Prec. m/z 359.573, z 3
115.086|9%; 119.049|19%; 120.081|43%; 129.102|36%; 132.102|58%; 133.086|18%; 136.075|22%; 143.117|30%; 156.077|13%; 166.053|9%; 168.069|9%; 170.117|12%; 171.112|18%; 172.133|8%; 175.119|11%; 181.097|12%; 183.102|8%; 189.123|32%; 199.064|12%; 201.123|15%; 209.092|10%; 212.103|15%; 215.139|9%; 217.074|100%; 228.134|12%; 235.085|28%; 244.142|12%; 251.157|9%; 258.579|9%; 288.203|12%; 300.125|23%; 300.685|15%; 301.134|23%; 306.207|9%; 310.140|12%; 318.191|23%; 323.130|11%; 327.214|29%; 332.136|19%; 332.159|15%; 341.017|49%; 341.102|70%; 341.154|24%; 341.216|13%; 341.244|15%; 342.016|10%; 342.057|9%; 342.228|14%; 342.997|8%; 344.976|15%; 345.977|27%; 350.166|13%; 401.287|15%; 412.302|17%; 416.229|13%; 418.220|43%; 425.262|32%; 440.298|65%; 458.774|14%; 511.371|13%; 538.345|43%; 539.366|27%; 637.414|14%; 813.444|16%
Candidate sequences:
1) RVALVLLRH - 0.99
Modifications: none
Chemical formula: C49H89N17O10
Intensity explained: 22%
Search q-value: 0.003
From protein: TBC1 domain family member 10B (TBC1D10B, Q4KMP7)
Protein positions: 554-562
Protein's organism: Homo sapiens
Assignments:
b4+	440.298
b2-NH3++	120.081
y4+	538.345
y3+	425.262
b3+	327.214
b5+	539.366
a4+	412.302
y5+	637.414
a5+	511.371
y1+	156.077

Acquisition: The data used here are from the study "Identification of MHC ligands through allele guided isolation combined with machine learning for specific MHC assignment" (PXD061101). Material from Homo sapiens was analysed. Keep in mind that nobody digested this sample with a protease before measuring it. Spectra from Q Exactive, fragmentation method HCD.